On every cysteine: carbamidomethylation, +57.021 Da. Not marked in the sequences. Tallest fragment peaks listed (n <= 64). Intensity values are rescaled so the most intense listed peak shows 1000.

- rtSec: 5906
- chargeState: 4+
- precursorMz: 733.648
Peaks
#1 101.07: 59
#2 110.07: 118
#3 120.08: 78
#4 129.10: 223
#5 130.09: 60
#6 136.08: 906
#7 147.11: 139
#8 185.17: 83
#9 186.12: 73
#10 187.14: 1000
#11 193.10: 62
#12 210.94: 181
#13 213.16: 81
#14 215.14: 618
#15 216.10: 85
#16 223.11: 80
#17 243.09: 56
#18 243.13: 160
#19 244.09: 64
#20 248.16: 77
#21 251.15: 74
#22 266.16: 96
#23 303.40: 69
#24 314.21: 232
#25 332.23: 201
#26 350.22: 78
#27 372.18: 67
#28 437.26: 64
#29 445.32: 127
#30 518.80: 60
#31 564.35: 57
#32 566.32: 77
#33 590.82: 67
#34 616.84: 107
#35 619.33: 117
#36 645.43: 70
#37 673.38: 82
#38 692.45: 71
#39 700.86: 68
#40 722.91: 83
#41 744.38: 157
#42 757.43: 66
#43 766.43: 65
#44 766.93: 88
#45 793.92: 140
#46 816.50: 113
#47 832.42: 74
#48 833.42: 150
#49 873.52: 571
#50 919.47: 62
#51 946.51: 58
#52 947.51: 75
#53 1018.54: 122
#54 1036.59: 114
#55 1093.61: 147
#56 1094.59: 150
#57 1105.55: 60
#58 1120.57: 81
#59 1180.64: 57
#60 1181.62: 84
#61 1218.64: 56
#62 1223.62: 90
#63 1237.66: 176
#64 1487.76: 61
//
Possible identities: {"TIVLHKPAENEIVSYGSGYGGNSLLGKK": "near certain"}
Modifications: none
Molecular formula: C131H211N35O41
Calculated monoisotopic mass: 2930.5502 Da
Explained intensity: 80%
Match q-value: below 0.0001
Protein match: Phosphoenolpyruvate carboxykinase [GTP] (Pepck2, Q7JXB5)
Location: 235-262
Organism: Drosophila melanogaster
Residues whose order the peaks leave open: T1-I2, L4-H5, P7-E11, G21-N22, S23-L24, G26-K27
Annotated peaks: H immonium at 110.07; y1-18 at 129.10; y1-17 at 130.09; Y immonium at 136.08; y1 at 147.11; IV-28 internal at 185.17; GK internal at 186.12; a2 at 187.14; IV internal at 213.16; b2 at 215.14; EN-28 internal at 216.10; EI internal at 243.13; EN internal at 244.09; LH internal at 251.15; HK internal at 266.16; b3 at 314.21; y3 at 332.23; VLH internal at 350.22; y9^2 at 437.26; y4 at 445.32; y10^2 at 518.80; b5 at 564.35; y12^2 at 590.82; b11^2 at 616.84; y13^2 at 619.33; y6 at 645.43; b12^2 at 673.38; b6 at 692.45; y14^2 at 700.86; b13^2 at 722.91; y15^2 at 744.38; b14-18^2 at 757.43; b14^2 at 766.43; b14^2+i at 766.93; y16^2 at 793.92; y8 at 816.50; y9 at 873.52; y10 at 1036.59; y11 at 1093.61; y22^2 at 1120.57; y12 at 1180.64; y13 at 1237.66; y15 at 1487.76

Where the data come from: Biological source: Drosophila melanogaster. The protease here was trypsin. Fragmentation method: HCD.